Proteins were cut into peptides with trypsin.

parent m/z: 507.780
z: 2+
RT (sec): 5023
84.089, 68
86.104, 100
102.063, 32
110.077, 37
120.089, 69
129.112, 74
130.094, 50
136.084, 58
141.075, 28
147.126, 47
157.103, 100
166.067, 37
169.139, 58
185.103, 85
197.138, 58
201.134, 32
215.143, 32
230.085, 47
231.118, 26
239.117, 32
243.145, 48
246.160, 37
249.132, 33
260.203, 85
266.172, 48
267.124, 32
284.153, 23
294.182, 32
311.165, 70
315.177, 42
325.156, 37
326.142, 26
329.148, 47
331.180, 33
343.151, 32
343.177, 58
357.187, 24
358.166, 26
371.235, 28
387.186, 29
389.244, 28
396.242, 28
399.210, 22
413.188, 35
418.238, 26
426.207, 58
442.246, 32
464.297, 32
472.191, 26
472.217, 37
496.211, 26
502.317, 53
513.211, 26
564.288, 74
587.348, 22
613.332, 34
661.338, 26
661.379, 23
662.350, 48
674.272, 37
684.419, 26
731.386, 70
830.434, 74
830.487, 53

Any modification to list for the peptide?
No, there is none to report.

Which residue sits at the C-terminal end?
Lysine (K)

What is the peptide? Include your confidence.
SPVNDLEIK
ID confidence: 99%

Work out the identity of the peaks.
157.103 → a(2)+
243.145 → y(4)-NH3++
260.203 → y(2)+
284.153 → b(3)+
311.165 → int PVN
329.148 → int VND
357.187 → y(6)-H2O++
371.235 → y(3)-H2O+
389.244 → y(3)+
496.211 → b(5)-NH3+
502.317 → y(4)+
513.211 → b(5)+
731.386 → y(6)+
830.487 → y(7)+

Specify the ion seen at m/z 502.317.
The annotation at m/z 502.317 is y(4)+, which stands for the last 4 residues (LEIK), charge 1+.

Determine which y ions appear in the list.
y2, y3, y4, y6 and y7.

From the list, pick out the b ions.
b3 and b5.